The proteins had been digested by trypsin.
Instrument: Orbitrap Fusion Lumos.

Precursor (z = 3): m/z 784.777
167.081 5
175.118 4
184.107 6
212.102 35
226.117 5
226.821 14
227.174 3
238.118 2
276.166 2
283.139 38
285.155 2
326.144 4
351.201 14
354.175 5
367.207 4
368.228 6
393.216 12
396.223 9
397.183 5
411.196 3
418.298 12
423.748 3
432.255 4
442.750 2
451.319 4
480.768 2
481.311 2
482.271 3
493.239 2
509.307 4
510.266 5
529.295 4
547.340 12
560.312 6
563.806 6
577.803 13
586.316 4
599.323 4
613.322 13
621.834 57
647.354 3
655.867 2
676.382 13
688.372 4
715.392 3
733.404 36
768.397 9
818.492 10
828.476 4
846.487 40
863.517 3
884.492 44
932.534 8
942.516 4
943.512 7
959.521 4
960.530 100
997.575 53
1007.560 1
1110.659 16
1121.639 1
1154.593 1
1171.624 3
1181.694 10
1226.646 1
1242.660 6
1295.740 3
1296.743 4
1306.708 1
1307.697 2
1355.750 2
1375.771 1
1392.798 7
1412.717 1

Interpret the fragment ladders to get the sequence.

The 3+ precursor at m/z 784.777 corresponds to a neutral mass of 2351.309 Da.

Beginning at water plus a proton (19.018), read the y ions from the C-terminus:
y1 175.118: +156.100 = R
y2 276.166: +101.048 = T
y(n) 432.255: +156.089 = perhaps R, or G + V (order unknown)
y(n) 560.312: +128.057 = Q
y(n) 688.372: +128.060 = Q
y(n) 884.492: +196.120 = perhaps P + V (order unknown)
y(n) 997.575: +113.083 = L/I
y(n) 1110.659: +113.084 = L/I
y(n) 1181.694: +71.035 = A
y(n) 1295.740: +114.046 = N
y(n) 1392.798: +97.058 = P
Last y -> MH+ (whole peptide): 959.52 = an unread stretch

b series read N-terminus first; origin at a proton (1.007):
b1 418.298: +417.291 = L/I with the terminal +304.21
b2 547.340: +129.042 = E
b3 676.382: +129.042 = E
b4 733.404: +57.022 = G
b5 846.487: +113.083 = L/I
b6 960.530: +114.043 = N
b8 1171.624: +211.094 = perhaps N + P (order unknown)
b9 1242.660: +71.036 = A
b10 1355.750: +113.090 = L/I

That gives (tmtpro)-LEEGLNPNALL[gap 196.120]QQ[gap 156.089]TR; these steps do not settle the rest. Leu and Ile weigh the same, so both are written L.

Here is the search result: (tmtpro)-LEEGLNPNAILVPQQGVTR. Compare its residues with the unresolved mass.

196.120: VP, 196.121 by calculation
156.089: GV, 156.090 by calculation
Calculated mass 2351.313 Da; observed 2351.309 Da.

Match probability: 99%
Annotation:
  175.118 y1
  276.166 y2
  432.255 y4
  560.312 y5
  688.372 y6
  393.216 y7++
  884.492 y8
  442.750 y8++
  997.575 y9
  1110.659 y10
  1181.694 y11
  1295.740 y12
  1392.798 y13
  418.298 b1
  547.340 b2
  676.382 b3
  733.404 b4
  846.487 b5
  960.530 b6
  1171.624 b8
  1242.660 b9
  1355.750 b10
  768.397 y7-NH3
  1375.771 y13-NH3
  715.392 b4-H2O
  828.476 b5-H2O
  942.516 b6-H2O
  1154.593 b8-NH3
  818.492 a5
  932.534 a6
  184.107 int NP-CO
  212.102 int NP
  226.117 int PQ
  227.174 int IL
  283.139 int PNA
  285.155 int GLN
  326.144 int NPN
  354.175 int PQQ
  396.223 int PNAI
  397.183 int NPNA
  411.196 int PQQG
  509.307 int PNAIL
  510.266 int PQQGV
  1296.743 y12 isotope